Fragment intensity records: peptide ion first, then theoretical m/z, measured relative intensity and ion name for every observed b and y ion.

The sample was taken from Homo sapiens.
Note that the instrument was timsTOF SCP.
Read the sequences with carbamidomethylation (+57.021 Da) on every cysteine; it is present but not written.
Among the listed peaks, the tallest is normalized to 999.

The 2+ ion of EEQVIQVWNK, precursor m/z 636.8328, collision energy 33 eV
259.092 [704] [b2]
261.156 [507] [y2]
387.151 [689] [b3]
447.235 [605] [y3]
546.303 [764] [y4]
599.304 [999] [b5]
674.362 [863] [y5]
727.362 [500] [b6]
787.446 [500] [y6]
886.515 [666] [y7]

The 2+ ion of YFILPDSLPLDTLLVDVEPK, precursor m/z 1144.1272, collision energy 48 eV
311.139 [864] [b2]
424.223 [585] [b3]
537.307 [252] [b4]
587.304 [783] [y5]
799.456 [999] [y7]
949.503 [576] [b8]
1013.588 [477] [y9]
1338.751 [846] [y12]

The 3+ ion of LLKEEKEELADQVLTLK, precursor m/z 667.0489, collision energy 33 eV
260.197 [311] [y2]
355.270 [519] [b3]
444.263 [934] [y8 2+]
474.329 [616] [y4]
500.271 [642] [b8 2+]
573.397 [519] [y5]
592.332 [623] [b10 2+]
649.846 [999] [b11 2+]
701.456 [331] [y6]
758.417 [480] [y13 2+]
816.483 [506] [y7]
886.986 [519] [y15 2+]
887.520 [337] [y8]

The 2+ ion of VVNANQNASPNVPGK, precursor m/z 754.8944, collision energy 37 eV
301.187 [999] [y3]
384.224 [271] [b4]
611.351 [650] [y6]
883.463 [669] [y9]
1196.602 [242] [y12]

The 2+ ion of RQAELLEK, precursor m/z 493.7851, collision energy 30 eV
276.155 [554] [y2]
285.167 [232] [b2]
356.204 [259] [b3]
389.239 [68] [y3]
485.247 [800] [b4]
502.324 [390] [y4]
598.331 [999] [b5]
631.366 [256] [y5]
702.403 [94] [y6]
711.415 [917] [b6]
830.462 [73] [y7]
840.457 [460] [b7]

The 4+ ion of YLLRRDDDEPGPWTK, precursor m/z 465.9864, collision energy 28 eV
266.150 [837] [y4 2+]
343.187 [225] [y6 2+]
409.238 [682] [b6 2+]
434.240 [612] [y3]
466.751 [774] [b7 2+]
524.265 [985] [b8 2+]
531.293 [612] [y4]
588.314 [591] [y5]
588.786 [999] [b9 2+]
637.312 [872] [b10 2+]
665.823 [267] [b11 2+]
685.367 [718] [y6]
702.441 [289] [b5]
714.349 [556] [b12 2+]
817.468 [63] [b6]

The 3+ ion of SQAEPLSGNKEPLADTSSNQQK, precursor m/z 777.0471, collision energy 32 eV
216.098 [436] [b2]
275.171 [209] [y2]
287.135 [639] [b3]
396.696 [559] [y7 2+]
416.178 [999] [b4]
506.757 [343] [b10 2+]
513.230 [162] [b5]
517.273 [328] [y4]
571.278 [422] [b11 2+]
594.796 [883] [y11 2+]
604.305 [180] [y5]
619.804 [274] [b12 2+]
626.314 [170] [b6]
659.318 [364] [y12 2+]
676.346 [166] [b13 2+]
691.337 [353] [y6]
711.865 [339] [b14 2+]
713.346 [285] [b7]
769.378 [357] [b15 2+]
780.387 [408] [y14 2+]
792.385 [281] [y7]
808.897 [386] [y15 2+]
819.902 [296] [b16 2+]
852.413 [285] [y16 2+]
863.418 [577] [b17 2+]
907.412 [260] [y8]
908.955 [231] [y17 2+]
957.482 [599] [y18 2+]
978.449 [260] [y9]
1012.506 [213] [b10]
1022.003 [610] [y19 2+]
1027.985 [418] [b20 2+]
1057.522 [350] [y20 2+]
1091.533 [191] [y10]
1141.548 [281] [b11]
1188.585 [180] [y11]

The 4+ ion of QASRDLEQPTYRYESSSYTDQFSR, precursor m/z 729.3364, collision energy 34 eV
326.656 [581] [y5 2+]
377.180 [448] [y6 2+]
400.698 [448] [b7 2+]
409.219 [999] [y3]
443.236 [289] [b4]
458.712 [304] [y7 2+]
464.728 [353] [b8 2+]
537.278 [346] [y4]
545.744 [539] [y9 2+]
558.263 [220] [b5]
652.305 [703] [y5]
671.347 [346] [b6]
753.353 [517] [y6]
800.390 [448] [b7]
869.413 [251] [b14 2+]
894.895 [258] [y14 2+]
912.929 [346] [b15 2+]
916.416 [270] [y7]
928.448 [551] [b8]
945.419 [638] [y15 2+]
956.445 [517] [b16 2+]
993.945 [661] [y16 2+]
999.961 [399] [b17 2+]
1003.448 [574] [y8]
1057.974 [315] [y17 2+]
1081.493 [129] [b18 2+]
1090.480 [270] [y9]
1189.530 [319] [b20 2+]

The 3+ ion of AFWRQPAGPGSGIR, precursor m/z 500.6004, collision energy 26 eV
293.669 [511] [y6 2+]
322.180 [333] [y7 2+]
345.180 [381] [b5 2+]
489.278 [492] [y5]
548.305 [322] [y11 2+]
561.293 [259] [b4]
586.331 [551] [y6]
641.344 [999] [y12 2+]
643.352 [422] [y7]
689.352 [366] [b5]
714.389 [414] [y8]
811.442 [33] [y9]
857.442 [222] [b7]
914.463 [148] [b8]

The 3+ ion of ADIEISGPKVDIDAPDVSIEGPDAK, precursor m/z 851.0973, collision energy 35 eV
408.709 [256] [y8 2+]
429.198 [114] [b4]
430.230 [218] [y4]
458.243 [330] [y9 2+]
487.251 [273] [y5]
542.282 [171] [b5]
563.293 [202] [b11 2+]
564.283 [999] [y11 2+]
599.801 [254] [y12 2+]
616.294 [223] [y6]
619.835 [164] [b12 2+]
629.314 [21] [b6]
657.315 [192] [y13 2+]
677.348 [330] [b13 2+]
686.336 [261] [b7]
712.867 [228] [b14 2+]
713.857 [211] [y14 2+]
729.378 [240] [y7]
761.393 [183] [b15 2+]
783.388 [247] [b8]
816.410 [197] [y8]
818.907 [214] [b16 2+]
868.441 [356] [b17 2+]
915.478 [21] [y9]
1005.505 [164] [y20 2+]
1030.505 [178] [y10]
1033.020 [204] [b20 2+]
1062.047 [211] [y21 2+]
1126.568 [164] [y22 2+]
1127.558 [147] [y11]
1353.690 [107] [b13]
1424.727 [126] [b14]
1426.706 [71] [y14]

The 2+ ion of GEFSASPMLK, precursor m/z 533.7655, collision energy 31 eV
260.197 [369] [y2]
334.140 [527] [b3]
391.237 [429] [y3]
421.172 [394] [b4]
488.290 [618] [y4]
492.209 [261] [b5]
575.322 [802] [y5]
646.359 [999] [y6]
733.391 [948] [y7]
807.334 [240] [b8]
880.460 [180] [y8]

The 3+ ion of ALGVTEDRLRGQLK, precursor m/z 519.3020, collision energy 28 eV
442.266 [146] [b5]
445.277 [136] [y4]
557.820 [211] [y9 2+]
608.344 [318] [y10 2+]
648.855 [274] [b12 2+]
657.878 [300] [y11 2+]
686.336 [266] [b7]
686.389 [999] [y12 2+]
742.931 [365] [y13 2+]

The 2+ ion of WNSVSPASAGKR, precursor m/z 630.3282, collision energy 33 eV
301.130 [589] [b2]
360.235 [531] [y3]
388.162 [895] [b3]
431.272 [387] [y4]
487.230 [468] [b4]
518.305 [375] [y5]
574.262 [375] [b5]
589.342 [450] [y6]
686.394 [595] [y7]
773.426 [999] [y8]
872.495 [144] [y9]
959.527 [364] [y10]
1073.570 [410] [y11]
1085.537 [450] [b11]

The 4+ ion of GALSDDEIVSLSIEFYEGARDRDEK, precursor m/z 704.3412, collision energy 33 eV
242.150 [542] [b3]
444.209 [591] [b5]
538.260 [718] [y9 2+]
547.283 [331] [y4]
619.792 [584] [y10 2+]
662.310 [317] [y5]
688.278 [345] [b7]
693.326 [999] [y11 2+]
757.847 [697] [y12 2+]
801.362 [422] [b8]
814.389 [732] [y13 2+]
857.905 [521] [y14 2+]
900.431 [331] [b9]
914.447 [689] [y15 2+]
957.963 [563] [y16 2+]
1007.497 [626] [y17 2+]
1243.588 [317] [y21 2+]